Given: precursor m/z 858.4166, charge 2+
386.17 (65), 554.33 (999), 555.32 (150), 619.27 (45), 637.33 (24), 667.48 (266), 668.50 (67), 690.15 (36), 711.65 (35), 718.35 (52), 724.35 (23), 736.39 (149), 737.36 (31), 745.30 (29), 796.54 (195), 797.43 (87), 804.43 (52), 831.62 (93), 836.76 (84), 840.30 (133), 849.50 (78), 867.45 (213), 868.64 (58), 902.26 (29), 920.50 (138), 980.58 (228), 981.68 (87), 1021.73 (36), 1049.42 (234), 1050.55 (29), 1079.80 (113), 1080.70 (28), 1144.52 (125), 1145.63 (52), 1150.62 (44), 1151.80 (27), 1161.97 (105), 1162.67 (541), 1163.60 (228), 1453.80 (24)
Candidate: N(deam)M(ox)DTSAVLAEIPAGPGR
Reliability: almost certain, 98%
Lower-ranked matches: none found
Molecular formula: C71H118N20O27S
Theoretical neutral mass: 1714.8196 Da
Matched intensity: 86%
Bond coverage: 9 of 16
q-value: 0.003
Protein: Nuclear receptor-binding protein (NRBP1, Q9UHY1)
Species: Homo sapiens
Measured neutral mass: 1714.819 Da
Peak identities:
554.33  y(6)
1162.67  b(11)
667.48  y(7)
1049.42  b(10)
1163.60  b(11) iso1
980.58  y(10)
867.45  y(9)
796.54  y(8)
555.32  y(6) iso1
736.39  b(7)
920.50  b(9)
1144.52  b(11)-H2O
1079.80  y(11)
831.62  b(8)-H2O
797.43  y(8) iso1
981.68  y(10) iso1
668.50  y(7) iso1
386.17  y(4)
868.64  y(9) iso1
718.35  b(7)-H2O
619.27  b(6)-H2O
1150.62  y(12)
737.36  b(7) iso1
1050.55  b(10) iso1
1080.70  y(11) iso1
1151.80  y(12) iso1
1453.80  y(15)
637.33  b(6)

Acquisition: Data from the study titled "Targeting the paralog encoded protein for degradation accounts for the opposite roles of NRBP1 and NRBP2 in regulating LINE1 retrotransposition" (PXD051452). The analysed material came from Homo sapiens. Sample details: strain: MCF-7; material: cells; extract: immunoprecipitate, in-gel trypsin digest. Protein digestion was performed with trypsin. Fragments were measured at unit resolution, so match them within 0.5 m/z.